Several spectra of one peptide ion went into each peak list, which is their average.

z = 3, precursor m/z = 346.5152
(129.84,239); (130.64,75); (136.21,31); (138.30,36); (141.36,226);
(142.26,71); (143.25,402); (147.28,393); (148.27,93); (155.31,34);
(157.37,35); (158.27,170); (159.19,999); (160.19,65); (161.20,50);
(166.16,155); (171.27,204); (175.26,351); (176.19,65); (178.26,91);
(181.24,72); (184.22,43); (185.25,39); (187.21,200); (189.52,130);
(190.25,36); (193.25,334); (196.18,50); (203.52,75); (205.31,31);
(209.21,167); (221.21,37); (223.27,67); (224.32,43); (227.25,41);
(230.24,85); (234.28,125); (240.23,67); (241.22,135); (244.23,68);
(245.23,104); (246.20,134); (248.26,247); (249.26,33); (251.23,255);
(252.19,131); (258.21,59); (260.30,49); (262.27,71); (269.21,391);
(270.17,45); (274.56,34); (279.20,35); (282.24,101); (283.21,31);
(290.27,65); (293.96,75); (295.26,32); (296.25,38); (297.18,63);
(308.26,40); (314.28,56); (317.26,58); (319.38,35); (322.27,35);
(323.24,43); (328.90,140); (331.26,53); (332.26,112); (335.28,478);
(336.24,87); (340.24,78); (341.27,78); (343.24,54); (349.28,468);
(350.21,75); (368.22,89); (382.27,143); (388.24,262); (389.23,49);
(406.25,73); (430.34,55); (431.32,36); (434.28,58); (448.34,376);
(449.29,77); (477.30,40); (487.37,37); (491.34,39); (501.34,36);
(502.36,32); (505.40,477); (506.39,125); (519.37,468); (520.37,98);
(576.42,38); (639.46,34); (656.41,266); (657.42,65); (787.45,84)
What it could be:
1) LHMHAVSSR (high, 99%)
Formula: C43H72N16O12S
Calculated monoisotopic mass: 1036.5236 Da
Bond coverage: 6 of 8
Residues the ladder does not order: L1-H2, H4-A5
Peaks accounted for: 175.26 is y1 +R; 262.27 is y2 +S; 349.28 is y3 +S; 448.34 is y4 +V; 656.41 is y6 +HA; 328.90 is y6++; 787.45 is y7 +M; 251.23 is b2 +LH; 382.27 is b3 +M; 244.23 is y2-H2O; 245.23 is y2-NH3; 331.26 is y3-H2O; 332.26 is y3-NH3; 223.27 is a2; 519.37 is y5 or b4; 350.21 is y3 isotope; 449.29 is y4 isotope; 657.42 is y6 isotope

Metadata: The biological source of the sample is Zea mays. Fragmentation was carried out by HCD. Fragment tolerance: 0.5 m/z.